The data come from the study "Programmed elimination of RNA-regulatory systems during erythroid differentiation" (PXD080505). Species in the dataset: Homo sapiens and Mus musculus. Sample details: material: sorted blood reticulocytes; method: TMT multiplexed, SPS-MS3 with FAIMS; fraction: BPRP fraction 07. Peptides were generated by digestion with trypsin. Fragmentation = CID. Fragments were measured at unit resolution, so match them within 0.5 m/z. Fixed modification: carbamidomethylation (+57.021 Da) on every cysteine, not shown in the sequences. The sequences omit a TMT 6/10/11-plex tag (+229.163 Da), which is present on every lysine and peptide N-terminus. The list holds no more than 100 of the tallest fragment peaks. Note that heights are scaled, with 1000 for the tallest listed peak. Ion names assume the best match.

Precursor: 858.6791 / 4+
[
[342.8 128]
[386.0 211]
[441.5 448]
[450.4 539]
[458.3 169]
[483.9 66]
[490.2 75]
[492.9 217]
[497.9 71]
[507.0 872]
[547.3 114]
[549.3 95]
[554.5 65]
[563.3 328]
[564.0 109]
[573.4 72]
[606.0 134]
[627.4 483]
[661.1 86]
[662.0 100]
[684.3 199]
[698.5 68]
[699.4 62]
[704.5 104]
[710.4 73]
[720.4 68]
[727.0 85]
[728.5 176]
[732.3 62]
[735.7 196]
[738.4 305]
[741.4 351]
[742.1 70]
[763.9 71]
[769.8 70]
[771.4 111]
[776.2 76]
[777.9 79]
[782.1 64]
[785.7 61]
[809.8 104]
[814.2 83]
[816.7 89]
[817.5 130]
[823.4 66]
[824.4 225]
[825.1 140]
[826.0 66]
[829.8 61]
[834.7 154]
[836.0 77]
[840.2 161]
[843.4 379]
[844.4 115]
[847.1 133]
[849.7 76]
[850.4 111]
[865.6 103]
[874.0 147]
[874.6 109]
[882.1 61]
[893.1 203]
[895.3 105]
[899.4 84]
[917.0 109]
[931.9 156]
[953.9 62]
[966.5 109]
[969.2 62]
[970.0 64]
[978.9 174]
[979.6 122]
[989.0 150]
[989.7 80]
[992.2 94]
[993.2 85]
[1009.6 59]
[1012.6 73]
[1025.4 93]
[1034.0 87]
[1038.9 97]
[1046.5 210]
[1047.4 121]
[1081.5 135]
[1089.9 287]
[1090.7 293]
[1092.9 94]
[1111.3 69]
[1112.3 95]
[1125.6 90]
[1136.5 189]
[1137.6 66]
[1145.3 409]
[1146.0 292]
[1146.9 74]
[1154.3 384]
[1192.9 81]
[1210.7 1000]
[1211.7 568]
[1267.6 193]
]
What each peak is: 342.8 -> b4++ | 450.4 -> b6++ | 458.3 -> y4 | 483.9 -> y9++ | 490.2 -> b2 | 507.0 -> b7++ | 547.3 -> b3 | 563.3 -> b8++ | 573.4 -> y5 | 606.0 -> y11++ | 627.4 -> b9++ | 684.3 -> b4 | 710.4 -> y6 | 728.5 -> b11++ | 738.4 -> y13++ | 741.4 -> b18+++ | 771.4 -> b5 | 824.4 -> y15++ | 843.4 -> b13++ | 874.0 -> y16++ | 893.1 -> b14++ | 895.3 -> y8 | 899.4 -> b6 | 917.0 -> y25+++ | 931.9 -> y17++ | 966.5 -> y9 | 978.9 -> b16++ | 989.0 -> y18++ | 1012.6 -> b7 | 1046.5 -> y19++ | 1089.9 -> y20++ | 1125.6 -> b8 | 1154.3 -> y21++ | 1210.7 -> y11 | 1211.7 -> y11 iso1 | 1267.6 -> y23++
Ranked matches:
1) LFGHSQLLQSDDDVGDHQPFANAHDVLAR: very high, 99%
Formula: C147[13C]4H228N43[15N]O48 | Error: +0.5 ppm | Bonds covered: 20 of 28 | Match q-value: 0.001 | Source protein: Transmembrane protein 9B (Tmem9b, Q9JJR8) | Position in protein: 134-162 | Species: Mus musculus | Order not fixed by the main ion series: L1-F2, G15-D16, H17-Q18, P19-F20, N22-A23, V26-R29